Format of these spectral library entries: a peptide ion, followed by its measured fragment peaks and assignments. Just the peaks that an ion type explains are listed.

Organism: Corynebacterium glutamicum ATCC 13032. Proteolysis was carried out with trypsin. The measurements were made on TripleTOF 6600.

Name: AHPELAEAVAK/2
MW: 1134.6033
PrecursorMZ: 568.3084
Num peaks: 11
110.07 56 immonium H
147.11 22 y1
181.11 42 a2
209.10 100 b2
218.15 27 y2
388.26 17 y4
495.25 21 b10^2+
588.33 13 y6
611.30 16 internal-PELAEA
701.41 10 y7
730.34 7 b7-H2O
Conf.: very strong, 99%

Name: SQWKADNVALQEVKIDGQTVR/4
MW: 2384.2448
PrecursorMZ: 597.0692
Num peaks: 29
159.09 28 immonium W
175.12 30 y1
199.08 11 b2-NH3
201.13 10 internal-TV
216.10 29 b2
240.10 15 internal-QE-H2O
242.15 25 internal-LQ
258.11 25 internal-QE
315.18 20 internal-WK
371.19 12 internal-LQE
375.24 11 y3
385.16 8 b3-NH3
386.20 8 y7-NH3^2+
402.18 13 b3
429.21 11 internal-KADN
442.23 13 internal-ALQE
560.32 100 y5
601.31 11 b5
628.35 11 y11-NH3^2+
658.31 9 y6-NH3
675.35 63 y6
770.41 13 y7-H2O
788.43 96 y7
830.38 27 b7
916.52 83 y8
1015.60 36 y9
1126.62 9 y10-H2O
1144.64 22 y10
1272.69 15 y11
Conf.: very strong, 99%